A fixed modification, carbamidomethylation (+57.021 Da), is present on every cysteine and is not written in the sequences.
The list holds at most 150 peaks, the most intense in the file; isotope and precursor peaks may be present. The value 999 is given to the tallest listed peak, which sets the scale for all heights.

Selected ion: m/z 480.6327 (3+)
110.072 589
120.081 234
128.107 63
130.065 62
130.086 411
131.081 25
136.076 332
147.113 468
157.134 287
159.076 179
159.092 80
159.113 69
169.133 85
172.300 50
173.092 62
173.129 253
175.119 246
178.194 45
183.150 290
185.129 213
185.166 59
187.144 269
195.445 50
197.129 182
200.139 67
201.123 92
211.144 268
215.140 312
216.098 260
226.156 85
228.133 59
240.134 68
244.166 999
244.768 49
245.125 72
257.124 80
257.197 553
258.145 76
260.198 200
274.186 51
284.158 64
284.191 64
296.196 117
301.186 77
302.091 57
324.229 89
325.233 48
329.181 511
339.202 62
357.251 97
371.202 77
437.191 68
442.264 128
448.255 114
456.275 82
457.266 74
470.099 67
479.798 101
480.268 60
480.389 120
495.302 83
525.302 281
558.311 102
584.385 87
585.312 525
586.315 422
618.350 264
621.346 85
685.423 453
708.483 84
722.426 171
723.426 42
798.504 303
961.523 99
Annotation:
  147.113 y(1)+ +K
  244.166 y(2)+ +P
  357.251 y(3)+ +L
  685.423 y(6)+ +TNI
  798.504 y(7)+ +I
  201.123 b(2)+ +VT
  130.086 y(1)-NH3+
  226.156 y(2)-H2O+
  296.196 b(3)-H2O+
  525.302 b(6)-H2O+
  173.129 a(2)+
  240.134 int TGV-H2O
  258.145 int TGV
  324.229 int ILP
  329.181 int ITN
  442.264 int ITNI
Likeliest peptide: VTIATGVITNILPK 99%
Mods: none; Backbone bonds with an ion: 6 of 13; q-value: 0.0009; Neutral mass: 1438.876 Da; Order not shown by the fragments: V1-T2, I3-V7, T9-I11

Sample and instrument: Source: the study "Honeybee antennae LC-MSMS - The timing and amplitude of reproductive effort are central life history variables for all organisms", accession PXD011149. The sample derives from Apis mellifera. The proteins were cleaved with trypsin. Note that the instrument was Q Exactive.